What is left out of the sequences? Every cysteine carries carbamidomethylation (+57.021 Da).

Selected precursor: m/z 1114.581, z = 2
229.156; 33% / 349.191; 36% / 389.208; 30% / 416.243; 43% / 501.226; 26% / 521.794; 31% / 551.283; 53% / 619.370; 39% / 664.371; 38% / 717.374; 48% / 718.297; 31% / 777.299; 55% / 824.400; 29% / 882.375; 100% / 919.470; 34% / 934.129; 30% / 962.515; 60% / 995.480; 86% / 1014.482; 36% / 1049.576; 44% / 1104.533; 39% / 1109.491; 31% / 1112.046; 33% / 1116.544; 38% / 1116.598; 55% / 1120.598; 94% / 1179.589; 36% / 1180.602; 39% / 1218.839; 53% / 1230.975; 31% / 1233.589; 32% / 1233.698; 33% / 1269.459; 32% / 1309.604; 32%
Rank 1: (+42.01)-LFESYAEILASQGLLTTAMK
Estimated confidence: 30%
Precursor neutral mass: 2227.147 Da
Annotation:
349.19 → y3
501.23 → b4-H2O
551.28 → y5
664.37 → y6
882.38 → b7
962.52 → y9
995.48 → b8
1049.58 → y10
1120.60 → y11
1179.59 → b10
1180.60 → b10 iso1
1233.70 → y12

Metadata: The specimen is from Arabidopsis thaliana. The sample: extract: IgG bead affinity purification, in-gel tryptic digest. Cleaved with trypsin. Instrument = maXis.